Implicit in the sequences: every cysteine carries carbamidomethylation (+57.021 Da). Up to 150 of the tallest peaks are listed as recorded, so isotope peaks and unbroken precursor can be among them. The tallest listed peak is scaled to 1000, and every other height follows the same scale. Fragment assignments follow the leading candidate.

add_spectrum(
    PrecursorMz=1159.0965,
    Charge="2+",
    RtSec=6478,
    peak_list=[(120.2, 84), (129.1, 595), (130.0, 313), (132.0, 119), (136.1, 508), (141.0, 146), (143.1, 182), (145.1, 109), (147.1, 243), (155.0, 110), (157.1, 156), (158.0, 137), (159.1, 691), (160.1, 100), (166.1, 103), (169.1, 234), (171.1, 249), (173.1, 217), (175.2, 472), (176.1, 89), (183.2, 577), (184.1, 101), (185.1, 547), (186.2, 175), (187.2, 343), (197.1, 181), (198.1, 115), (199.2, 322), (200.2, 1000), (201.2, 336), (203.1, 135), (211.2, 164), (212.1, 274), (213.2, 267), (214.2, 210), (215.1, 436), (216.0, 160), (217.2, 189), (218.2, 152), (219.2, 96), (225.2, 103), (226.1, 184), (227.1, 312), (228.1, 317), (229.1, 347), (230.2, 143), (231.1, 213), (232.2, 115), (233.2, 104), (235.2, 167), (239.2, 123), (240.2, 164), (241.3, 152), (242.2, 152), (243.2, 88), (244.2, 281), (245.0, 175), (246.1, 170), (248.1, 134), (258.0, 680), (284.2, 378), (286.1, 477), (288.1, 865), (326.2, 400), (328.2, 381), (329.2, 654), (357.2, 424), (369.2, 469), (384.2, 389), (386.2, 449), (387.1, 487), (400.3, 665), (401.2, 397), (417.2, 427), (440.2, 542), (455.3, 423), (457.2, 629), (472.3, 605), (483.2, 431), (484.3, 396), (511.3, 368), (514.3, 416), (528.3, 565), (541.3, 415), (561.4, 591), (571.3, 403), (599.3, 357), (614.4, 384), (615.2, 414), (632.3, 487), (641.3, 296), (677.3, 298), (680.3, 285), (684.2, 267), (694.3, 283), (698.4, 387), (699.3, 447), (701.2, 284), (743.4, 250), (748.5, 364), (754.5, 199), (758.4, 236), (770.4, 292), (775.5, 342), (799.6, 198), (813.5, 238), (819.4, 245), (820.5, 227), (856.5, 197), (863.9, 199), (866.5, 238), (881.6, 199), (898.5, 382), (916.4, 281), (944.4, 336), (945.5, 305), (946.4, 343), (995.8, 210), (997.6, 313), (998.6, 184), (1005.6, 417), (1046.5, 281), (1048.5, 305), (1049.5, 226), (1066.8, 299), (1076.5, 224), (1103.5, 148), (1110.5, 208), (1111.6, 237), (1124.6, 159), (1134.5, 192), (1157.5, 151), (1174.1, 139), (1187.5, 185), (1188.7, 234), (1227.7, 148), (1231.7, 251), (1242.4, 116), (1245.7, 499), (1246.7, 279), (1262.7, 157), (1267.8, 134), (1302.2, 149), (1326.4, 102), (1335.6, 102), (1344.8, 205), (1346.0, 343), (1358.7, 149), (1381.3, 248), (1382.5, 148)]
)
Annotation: 147.1 y1, 561.4 y5, 775.5 y7, 1188.7 y12, 1245.7 y13, 1344.8 y14, 200.2 b2, 386.2 b3, 457.2 b4, 528.3 b5, 599.3 b6, 698.4 b7, 813.5 b8, 1358.7 b14, 129.1 y1-18, 242.2 y2-18, 1227.7 y13-18, 369.2 b3-17, 440.2 b4-17, 680.3 b7-18, 159.1 imm(W), 1246.7 y13 isotope
Best match: AQWAAAVDCVGGATLADVLSTLK
Match probability: 0.99
Alternative assignments: n/a
Mods: only the fixed ones | Formula: C101H165N27O33S | Calculated monoisotopic mass: 2316.1784 Da | Matched intensity: 21% | Bond coverage: 14 of 22 | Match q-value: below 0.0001 | From protein: Alcohol dehydrogenase (MSMEG_2079, A0QU52) | Protein positions: 215-237 | Residues the ladder does not order: A1-Q2, G12-T14, L15-A16, D17-V18, L19-L22

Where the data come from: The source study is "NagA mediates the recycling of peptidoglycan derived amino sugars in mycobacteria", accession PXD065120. The sample derives from Mycolicibacterium smegmatis. Sample conditions: material: whole cells; medium: Middlebrook 7H9; time: mid-exponential phase (OD600 0.8); genotype: wild type. The proteins underwent trypsin digestion. The instrument in this experiment was Orbitrap Fusion. MS2 resolution: low (0.5 m/z tolerance).